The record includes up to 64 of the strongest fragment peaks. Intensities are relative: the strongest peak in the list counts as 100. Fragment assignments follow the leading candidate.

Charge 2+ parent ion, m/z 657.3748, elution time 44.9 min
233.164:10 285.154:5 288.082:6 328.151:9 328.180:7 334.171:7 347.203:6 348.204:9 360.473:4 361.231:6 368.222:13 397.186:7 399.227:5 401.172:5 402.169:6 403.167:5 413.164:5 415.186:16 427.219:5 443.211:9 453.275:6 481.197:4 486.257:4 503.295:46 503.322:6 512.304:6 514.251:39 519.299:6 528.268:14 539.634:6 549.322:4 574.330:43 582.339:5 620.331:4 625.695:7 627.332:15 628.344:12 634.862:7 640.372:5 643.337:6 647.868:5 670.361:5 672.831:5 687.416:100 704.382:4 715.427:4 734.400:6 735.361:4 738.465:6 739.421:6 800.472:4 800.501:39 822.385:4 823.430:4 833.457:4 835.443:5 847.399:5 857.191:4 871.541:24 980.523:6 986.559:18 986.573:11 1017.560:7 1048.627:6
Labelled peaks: 347.203 is y3 | 443.211 is b4 | 486.257 is a5 | 503.295 is y5 | 514.251 is b5 | 574.330 is y6 | 627.332 is b6 | 687.416 is y7 | 800.501 is y8 | 871.541 is y9 | 986.559 is y10
Putative peptide: IDVDAILAGVTAR
Est. probability: 0.99
Formula: C57H100N16O19
Explained intensity: 51%
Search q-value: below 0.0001
Protein: Histidinol-phosphate aminotransferase (hisC, Q57AR7)
Measured neutral mass: 1312.735 Da
Residues whose order the peaks leave open: I1-V3, G9-V10, T11-R13

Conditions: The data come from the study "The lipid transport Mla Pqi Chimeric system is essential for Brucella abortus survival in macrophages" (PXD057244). The sample was sourced from Brucella abortus. Sample details: material: cell lysate; extract: Strep-tag affinity pull-down of MpcA (MagStrep XT beads). Enzyme: trypsin. Run on timsTOF Pro.